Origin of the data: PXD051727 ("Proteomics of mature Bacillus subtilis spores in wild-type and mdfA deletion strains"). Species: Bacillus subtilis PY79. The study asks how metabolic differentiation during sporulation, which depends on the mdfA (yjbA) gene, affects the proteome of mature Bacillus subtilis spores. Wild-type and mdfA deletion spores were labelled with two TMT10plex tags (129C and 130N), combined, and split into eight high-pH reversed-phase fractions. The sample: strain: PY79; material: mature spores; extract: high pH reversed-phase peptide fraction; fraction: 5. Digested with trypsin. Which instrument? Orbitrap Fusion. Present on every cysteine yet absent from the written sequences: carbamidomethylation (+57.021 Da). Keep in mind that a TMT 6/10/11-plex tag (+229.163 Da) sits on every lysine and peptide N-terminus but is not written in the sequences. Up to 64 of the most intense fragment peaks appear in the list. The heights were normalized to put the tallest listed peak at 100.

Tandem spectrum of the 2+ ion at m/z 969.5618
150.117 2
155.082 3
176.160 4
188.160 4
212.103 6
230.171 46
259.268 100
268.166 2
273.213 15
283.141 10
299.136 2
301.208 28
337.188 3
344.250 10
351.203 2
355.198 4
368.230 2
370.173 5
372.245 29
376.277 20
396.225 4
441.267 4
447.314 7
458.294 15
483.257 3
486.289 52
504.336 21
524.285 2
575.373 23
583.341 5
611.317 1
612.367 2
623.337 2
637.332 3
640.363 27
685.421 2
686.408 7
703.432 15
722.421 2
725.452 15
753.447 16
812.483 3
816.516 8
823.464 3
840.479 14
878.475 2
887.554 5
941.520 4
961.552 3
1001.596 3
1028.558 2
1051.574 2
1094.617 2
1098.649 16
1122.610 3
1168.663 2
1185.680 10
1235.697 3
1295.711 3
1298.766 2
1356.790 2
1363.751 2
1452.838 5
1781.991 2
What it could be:
#1 AANPGISPNALQAGAK [near certain]
PTMs: only the fixed ones
Molecular formula: C79[13C]8H146N22[15N]2O25
Calculated mass: 1937.1100 Da
Share of listed intensity explained: 76%
Cleavages seen: 15 of 15
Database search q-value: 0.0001
Order taken from the database: none
Assignments: PG internal at 155.082 | NP internal at 212.103 | intact tag at 230.171 | PGI internal at 268.166 | a1 at 273.213 | ANP internal at 283.141 | SPN internal at 299.136 | b1 at 301.208 | a2 at 344.250 | PGIS internal at 355.198 | SPNA internal at 370.173 | b2 at 372.245 | y1 at 376.277 | PNAL internal at 396.225 | y2 at 447.314 | a3 at 458.294 | b3 at 486.289 | y3 at 504.336 | PNALQ internal at 524.285 | y4 at 575.373 | b4 at 583.341 | a5 at 612.367 | b5-NH3 at 623.337 | b5 at 640.363 | y5-NH3 at 686.408 | y5 at 703.432 | a6 at 725.452 | b6 at 753.447 | a7 at 812.483 | y6 at 816.516 | b7 at 840.479 | y7 at 887.554 | y8 at 1001.596 | b9 at 1051.574 | a10 at 1094.617 | y9 at 1098.649 | b10 at 1122.610 | y10-NH3 at 1168.663 | y10 at 1185.680 | b11 at 1235.697 | y11 at 1298.766 | b12 at 1363.751 | y13 at 1452.838